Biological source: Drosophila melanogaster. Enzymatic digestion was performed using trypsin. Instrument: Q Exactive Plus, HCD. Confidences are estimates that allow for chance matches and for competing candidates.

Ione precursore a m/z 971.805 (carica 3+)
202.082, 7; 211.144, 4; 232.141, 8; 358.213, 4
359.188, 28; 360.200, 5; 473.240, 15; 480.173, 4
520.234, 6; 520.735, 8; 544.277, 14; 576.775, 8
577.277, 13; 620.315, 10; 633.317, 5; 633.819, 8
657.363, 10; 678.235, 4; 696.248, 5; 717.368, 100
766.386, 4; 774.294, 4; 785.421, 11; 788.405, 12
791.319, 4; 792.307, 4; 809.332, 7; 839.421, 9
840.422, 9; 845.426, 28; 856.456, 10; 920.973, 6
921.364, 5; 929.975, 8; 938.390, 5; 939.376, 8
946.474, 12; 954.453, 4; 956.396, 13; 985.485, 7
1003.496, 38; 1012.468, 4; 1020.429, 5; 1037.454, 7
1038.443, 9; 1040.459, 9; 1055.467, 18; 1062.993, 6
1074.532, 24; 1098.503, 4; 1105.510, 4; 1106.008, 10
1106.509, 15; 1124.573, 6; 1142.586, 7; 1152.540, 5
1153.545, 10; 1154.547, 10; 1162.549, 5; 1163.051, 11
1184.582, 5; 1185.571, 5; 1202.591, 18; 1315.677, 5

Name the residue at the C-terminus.
R, arginine.

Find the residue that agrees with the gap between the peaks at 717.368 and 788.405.
The residue matching the gap of 71.037 is alanine (A), residue mass 71.037.

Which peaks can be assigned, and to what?
y2 232.141, y3 360.200, y5 620.315, y6 717.368, y6^2 359.188, y7 788.405, y8 845.426, y9 946.474, y10 1003.496, y11 1074.532, y12 1202.591, y13 1315.677, y18^2 929.975, b2 202.082, b4 480.173, b6 696.248, b7 809.332, b8 956.396, b9 1055.467, y10-H2O 985.485, y12-H2O 1184.582, y12-NH3 1185.571, y18-H2O^2 920.973, b6-H2O 678.235, b7-H2O 791.319, b7-NH3 792.307, b8-H2O 938.390, b8-NH3 939.376, b9-H2O 1037.454, b9-NH3 1038.443, internal PL 211.144, internal PLF 358.213, internal PLFD 473.240, internal PLFDA 544.277, internal PLFDAI 657.363

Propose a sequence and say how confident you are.
SNYDTDLFVPLFDAIQAGTGAPPYQGR
How sure: 99%

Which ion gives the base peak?
m/z 717.368 is identified as y6, representing the last 6 residues (PPYQGR), charge 1+.

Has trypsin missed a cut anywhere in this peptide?
It has none.

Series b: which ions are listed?
b2, b4, b6, b7, b8 and b9.